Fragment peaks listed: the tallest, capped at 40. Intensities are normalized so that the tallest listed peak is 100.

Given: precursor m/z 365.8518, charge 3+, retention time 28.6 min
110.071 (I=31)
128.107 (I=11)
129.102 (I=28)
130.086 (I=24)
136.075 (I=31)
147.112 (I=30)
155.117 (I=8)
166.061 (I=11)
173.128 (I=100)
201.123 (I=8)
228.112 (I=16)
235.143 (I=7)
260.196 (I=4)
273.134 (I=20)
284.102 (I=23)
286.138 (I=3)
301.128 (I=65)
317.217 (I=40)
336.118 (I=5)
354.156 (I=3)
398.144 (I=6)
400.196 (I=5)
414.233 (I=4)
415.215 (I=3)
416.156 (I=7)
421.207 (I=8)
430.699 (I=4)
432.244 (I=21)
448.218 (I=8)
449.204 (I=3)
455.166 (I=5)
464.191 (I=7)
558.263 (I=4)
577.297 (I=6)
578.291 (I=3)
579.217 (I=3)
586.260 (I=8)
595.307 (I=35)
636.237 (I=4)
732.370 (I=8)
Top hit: TVYHYN(deam)GLK, probability 99%
Monoisotopic mass: 1094.5397 Da
Matched intensity: 80%
Organism: Homo sapiens
Observed mass: 1094.534 Da
Residues whose order the peaks leave open: T1-V2
Fragment assignments: 173.128 = a2+ | 301.128 = int(YH) | 317.217 = y3+ | 595.307 = y5+ | 110.071 = H immonium | 136.075 = Y immonium | 147.112 = y1+ | 129.102 = y1-H2O+ | 130.086 = y1-NH3+ | 432.244 = y4+ | 273.134 = int(YH-CO) | 448.218 = y7++ | 732.370 = y6+ | 201.123 = b2+ | 464.191 = int(YHY) | 416.156 = int(HYN(deam)) | 336.118 = int(YN(deam)G) | 400.196 = int(VYH) | 260.196 = y2+ | 414.233 = y4-H2O+ | 415.215 = y4-NH3+ | 579.217 = int(YHYN(deam)) | 286.138 = int(N(deam)GL) | 449.204 = int(YN(deam)GL)

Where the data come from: The sample was obtained from Homo sapiens. Fragmentation by HCD.